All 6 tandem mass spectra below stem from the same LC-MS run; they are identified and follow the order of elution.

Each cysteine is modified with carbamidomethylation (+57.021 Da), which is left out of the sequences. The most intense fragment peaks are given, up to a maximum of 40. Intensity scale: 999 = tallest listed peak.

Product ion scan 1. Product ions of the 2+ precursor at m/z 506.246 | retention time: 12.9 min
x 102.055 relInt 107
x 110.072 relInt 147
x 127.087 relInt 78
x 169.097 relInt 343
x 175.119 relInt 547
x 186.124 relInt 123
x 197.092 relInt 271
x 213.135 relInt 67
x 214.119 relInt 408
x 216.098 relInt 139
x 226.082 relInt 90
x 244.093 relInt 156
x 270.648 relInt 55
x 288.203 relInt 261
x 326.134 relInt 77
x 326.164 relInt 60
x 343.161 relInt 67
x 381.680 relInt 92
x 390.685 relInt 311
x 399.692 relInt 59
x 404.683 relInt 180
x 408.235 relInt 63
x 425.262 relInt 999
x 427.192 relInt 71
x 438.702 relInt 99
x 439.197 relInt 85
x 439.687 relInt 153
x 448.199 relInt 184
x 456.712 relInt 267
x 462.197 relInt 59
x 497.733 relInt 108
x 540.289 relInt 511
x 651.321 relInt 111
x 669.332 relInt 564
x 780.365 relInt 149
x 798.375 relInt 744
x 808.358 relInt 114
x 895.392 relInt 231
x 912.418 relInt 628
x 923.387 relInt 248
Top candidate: VNEEDHLR [0.99]
Formula: C41H66N14O16
Explained intensity: 82%
Fragment assignments: 175.119 (y1), 288.203 (y2), 425.262 (y3), 540.289 (y4), 270.648 (y4^2), 669.332 (y5), 798.375 (y6), 399.692 (y6^2), 912.418 (y7), 456.712 (y7^2), 214.119 (b2), 343.161 (b3), 408.235 (y3-NH3), 651.321 (y5-H2O), 326.164 (y5-H2O^2), 780.365 (y6-H2O), 390.685 (y6-H2O^2), 895.392 (y7-NH3), 448.199 (y7-NH3^2), 197.092 (b2-NH3), 326.134 (b3-NH3), 186.124 (a2), 497.733 (precursor-NH3^2), 216.098 (int. NE-CO), 226.082 (int. NE-H2O), 244.093 (int. NE), 102.055 (immonium E), 110.072 (immonium H)

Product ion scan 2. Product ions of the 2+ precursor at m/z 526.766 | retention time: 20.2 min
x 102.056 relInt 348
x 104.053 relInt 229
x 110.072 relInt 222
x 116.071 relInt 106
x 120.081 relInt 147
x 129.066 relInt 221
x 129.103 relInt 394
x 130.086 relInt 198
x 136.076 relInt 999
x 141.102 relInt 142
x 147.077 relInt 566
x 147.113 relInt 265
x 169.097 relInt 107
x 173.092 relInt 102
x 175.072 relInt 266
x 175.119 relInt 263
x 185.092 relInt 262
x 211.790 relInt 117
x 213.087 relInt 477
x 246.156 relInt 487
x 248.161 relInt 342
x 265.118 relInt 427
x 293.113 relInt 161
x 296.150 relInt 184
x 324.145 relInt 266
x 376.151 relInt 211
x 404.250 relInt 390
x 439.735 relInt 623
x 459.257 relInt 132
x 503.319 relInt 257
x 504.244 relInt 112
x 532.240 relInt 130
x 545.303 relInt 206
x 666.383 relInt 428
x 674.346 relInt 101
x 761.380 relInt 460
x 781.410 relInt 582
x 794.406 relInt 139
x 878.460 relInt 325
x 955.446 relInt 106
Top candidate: SSPDYVGVTK [0.99]
Formula: C46H73N11O17
Explained intensity: 58%
From protein: Laminin subunit alpha-2 (LAMA2, P24043)
Position in protein: 2510-2519
Taxon: Homo sapiens
Fragment assignments: 147.113 (y1), 248.161 (y2), 404.250 (y4), 503.319 (y5), 666.383 (y6), 781.410 (y7), 878.460 (y8), 439.735 (y8^2), 175.072 (b2), 129.103 (y1-H2O), 130.086 (y1-NH3), 147.077 (a2), 185.092 (int. SP), 213.087 (int. PD), 376.151 (int. PDY), 532.240 (int. PDYVG), 136.076 (immonium Y)

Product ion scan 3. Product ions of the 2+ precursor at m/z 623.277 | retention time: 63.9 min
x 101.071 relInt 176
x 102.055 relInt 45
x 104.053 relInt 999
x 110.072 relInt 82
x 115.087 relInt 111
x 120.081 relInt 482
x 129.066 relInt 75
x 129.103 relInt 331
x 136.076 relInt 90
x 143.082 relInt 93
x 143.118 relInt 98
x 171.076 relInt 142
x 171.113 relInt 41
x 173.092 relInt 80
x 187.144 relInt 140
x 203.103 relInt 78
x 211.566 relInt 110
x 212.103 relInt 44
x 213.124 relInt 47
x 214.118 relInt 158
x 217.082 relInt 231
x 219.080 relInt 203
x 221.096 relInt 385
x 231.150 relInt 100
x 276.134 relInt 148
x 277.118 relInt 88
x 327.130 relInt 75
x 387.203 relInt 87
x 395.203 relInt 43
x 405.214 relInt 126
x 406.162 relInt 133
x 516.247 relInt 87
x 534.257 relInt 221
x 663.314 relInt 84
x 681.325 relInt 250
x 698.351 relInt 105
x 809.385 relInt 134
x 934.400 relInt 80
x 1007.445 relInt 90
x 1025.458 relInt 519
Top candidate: KFEEFQTDMA [0.99]
Formula: C55H80N12O19S
Explained intensity: 65%
From protein: Spectrin alpha chain, non-erythrocytic 1 (SPTAN1, Q13813)
Position in protein: 190-199
Taxon: Homo sapiens
Fragment assignments: 221.096 (y2), 405.214 (b3), 534.257 (b4), 681.325 (b5), 809.385 (b6), 1025.458 (b8), 387.203 (b3-H2O), 516.247 (b4-H2O), 663.314 (b5-H2O), 1007.445 (b8-H2O), 217.082 (int. TD), 276.134 (int. FQ), 277.118 (int. FE), 406.162 (int. FEE), 101.071 (immonium Q), 102.055 (immonium E), 104.053 (immonium M), 120.081 (immonium F)

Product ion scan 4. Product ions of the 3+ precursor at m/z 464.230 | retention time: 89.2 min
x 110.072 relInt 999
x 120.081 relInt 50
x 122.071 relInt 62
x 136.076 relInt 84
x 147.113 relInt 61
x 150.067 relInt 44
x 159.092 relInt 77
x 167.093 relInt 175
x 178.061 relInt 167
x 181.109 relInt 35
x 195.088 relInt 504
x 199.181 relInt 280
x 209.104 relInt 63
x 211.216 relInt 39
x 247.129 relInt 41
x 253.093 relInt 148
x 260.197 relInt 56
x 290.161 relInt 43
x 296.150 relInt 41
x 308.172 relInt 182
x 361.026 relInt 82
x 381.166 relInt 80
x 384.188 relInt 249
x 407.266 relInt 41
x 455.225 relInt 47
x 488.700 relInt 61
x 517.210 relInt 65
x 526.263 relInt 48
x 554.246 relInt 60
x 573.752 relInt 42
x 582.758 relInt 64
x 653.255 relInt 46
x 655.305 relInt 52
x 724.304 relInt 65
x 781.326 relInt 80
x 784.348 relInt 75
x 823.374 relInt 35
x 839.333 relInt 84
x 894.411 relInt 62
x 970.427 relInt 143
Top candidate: LLGHWEEAAHDL [0.99]
Formula: C63H91N17O19
Explained intensity: 73%
Fragment assignments: 247.129 (y2), 384.188 (y3), 455.225 (y4), 526.263 (y5), 655.305 (y6), 784.348 (y7), 970.427 (y8), 554.246 (y9^2), 582.758 (y10^2), 573.752 (y10-H2O^2), 199.181 (a2), 167.093 (int. GH-CO), 181.109 (int. AH-CO), 195.088 (int. GH), 209.104 (int. AH), 253.093 (int. HD), 308.172 (int. LGH), 381.166 (int. GHW), 110.072 (immonium H), 159.092 (immonium W)

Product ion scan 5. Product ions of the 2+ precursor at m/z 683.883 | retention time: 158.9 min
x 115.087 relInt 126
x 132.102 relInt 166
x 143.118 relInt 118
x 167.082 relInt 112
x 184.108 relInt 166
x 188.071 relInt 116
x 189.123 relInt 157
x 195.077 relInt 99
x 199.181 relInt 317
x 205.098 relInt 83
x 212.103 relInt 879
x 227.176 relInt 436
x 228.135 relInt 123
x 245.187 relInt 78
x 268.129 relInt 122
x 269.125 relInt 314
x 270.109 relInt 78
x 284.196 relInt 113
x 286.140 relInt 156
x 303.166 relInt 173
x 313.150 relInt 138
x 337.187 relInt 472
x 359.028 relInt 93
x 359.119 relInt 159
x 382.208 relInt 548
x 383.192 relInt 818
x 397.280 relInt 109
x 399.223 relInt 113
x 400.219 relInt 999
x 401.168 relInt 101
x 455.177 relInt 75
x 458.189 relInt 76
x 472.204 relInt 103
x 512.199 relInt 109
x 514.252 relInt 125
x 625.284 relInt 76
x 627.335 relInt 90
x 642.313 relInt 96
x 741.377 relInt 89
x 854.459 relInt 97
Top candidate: ILVQDDLGLPNGL [0.99]
Formula: C61H103N15O20
Explained intensity: 58%
From protein: Nidogen-1 (NID1, P14543)
Position in protein: 1102-1114
Taxon: Homo sapiens
Fragment assignments: 132.102 (y1), 189.123 (y2), 303.166 (y3), 400.219 (y4), 227.176 (b2), 854.459 (b8), 286.140 (y3-NH3), 382.208 (y4-H2O), 383.192 (y4-NH3), 199.181 (a2), 269.125 (int. PNG), 284.196 (int. LGL), 359.119 (int. QDD), 399.223 (int. DLGL), 401.168 (int. DDLG), 458.189 (int. VQDD), 472.204 (int. QDDL)

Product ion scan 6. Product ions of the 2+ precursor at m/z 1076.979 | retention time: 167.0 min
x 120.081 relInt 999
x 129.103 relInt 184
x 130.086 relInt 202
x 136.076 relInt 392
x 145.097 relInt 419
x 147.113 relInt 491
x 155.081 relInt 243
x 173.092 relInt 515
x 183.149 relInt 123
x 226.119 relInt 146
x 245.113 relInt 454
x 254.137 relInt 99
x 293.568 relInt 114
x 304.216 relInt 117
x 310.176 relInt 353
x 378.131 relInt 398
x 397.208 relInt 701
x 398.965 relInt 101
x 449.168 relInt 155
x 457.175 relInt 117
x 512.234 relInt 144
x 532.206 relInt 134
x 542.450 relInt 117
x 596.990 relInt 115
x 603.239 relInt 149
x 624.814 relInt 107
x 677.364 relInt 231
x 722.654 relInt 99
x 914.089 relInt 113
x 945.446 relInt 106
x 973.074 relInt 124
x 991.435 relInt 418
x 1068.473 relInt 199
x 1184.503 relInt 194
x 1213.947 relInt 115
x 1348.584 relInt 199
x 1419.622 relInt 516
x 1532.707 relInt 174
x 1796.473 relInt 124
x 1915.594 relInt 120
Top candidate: TAFDDAIAELDTLNEDSYK with a sodium ion in place of a proton (+21.982 Da); the site is not settled [0.90]
From protein: 14-3-3 protein gamma (YWHAG, P61981)
Position in protein: 199-217
Taxon: Homo sapiens
Fragment assignments: 147.113 (y1), 310.176 (y2), 397.208 (y3), 512.234 (y4), 991.435 (y8), 1348.584 (y11), 1419.622 (y12), 1532.707 (y13), 173.092 (b2), 129.103 (y1-H2O), 130.086 (y1-NH3), 155.081 (b2-H2O), 532.206 (b5-H2O), 603.239 (b6-H2O), 145.097 (a2), 1068.473 (precursor-NH3^2), 378.131 (int. FDD), 449.168 (int. AFDD), 120.081 (immonium F), 136.076 (immonium Y)

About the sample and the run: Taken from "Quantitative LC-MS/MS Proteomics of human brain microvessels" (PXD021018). The sample originates from Homo sapiens. Experimental condition: material: brain microvessels; extract: tryptic peptides (FASP). Proteolytic enzyme: trypsin. Measured on Q Exactive HF (HCD).